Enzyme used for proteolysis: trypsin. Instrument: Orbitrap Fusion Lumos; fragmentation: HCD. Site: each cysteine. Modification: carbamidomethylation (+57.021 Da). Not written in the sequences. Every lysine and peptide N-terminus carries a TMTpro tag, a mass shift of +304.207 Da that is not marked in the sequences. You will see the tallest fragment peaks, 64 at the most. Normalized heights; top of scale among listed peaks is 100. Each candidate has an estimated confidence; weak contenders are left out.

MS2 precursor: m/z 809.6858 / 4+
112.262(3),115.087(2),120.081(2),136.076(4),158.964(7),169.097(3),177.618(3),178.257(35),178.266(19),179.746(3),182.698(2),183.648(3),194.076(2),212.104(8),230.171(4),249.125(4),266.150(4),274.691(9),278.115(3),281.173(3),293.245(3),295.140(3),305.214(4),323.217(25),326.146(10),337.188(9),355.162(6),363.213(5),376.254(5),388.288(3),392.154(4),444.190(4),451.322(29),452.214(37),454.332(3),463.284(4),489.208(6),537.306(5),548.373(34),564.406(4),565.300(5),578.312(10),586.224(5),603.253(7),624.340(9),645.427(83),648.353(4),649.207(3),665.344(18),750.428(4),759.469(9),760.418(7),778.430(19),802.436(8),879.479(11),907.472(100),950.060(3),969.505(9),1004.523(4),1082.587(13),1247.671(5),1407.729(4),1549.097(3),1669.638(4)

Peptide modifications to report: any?
None.

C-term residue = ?
K, that is, lysine.

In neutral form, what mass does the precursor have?
Subtract 1.00728 from the m/z and multiply the result by 4: 3234.714 Da.

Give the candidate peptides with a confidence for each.
* ASDSLEPPAADLFTGVLPNNYNPPK, 99%

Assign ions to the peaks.
120.081	Imm-F
136.076	Imm-Y
169.097	internal-PA
212.104	internal-PN
249.125	internal-FT
266.150	internal-PPA
274.691	y2²⁺
278.115	internal-NY
305.214	tag ion
323.217	y3²⁺
326.146	internal-PNN
337.188	internal-PPAA
355.162	internal-PAAD
376.254	b1
392.154	internal-NNY
451.322	y1
452.214	internal-PPAAD
463.284	b2
489.208	internal-PNNY
548.373	y2
565.300	internal-PPAADL
578.312	b3
603.253	internal-PNNYN
624.340	y8²⁺
645.427	y3
665.344	b4
750.428	a5
759.469	y4
760.418	b5-H2O
778.430	b5
879.479	a6
907.472	b6
1004.523	b7
1247.671	y8

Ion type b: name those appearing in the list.
b1, b2, b3, b4, b5, b6 and b7.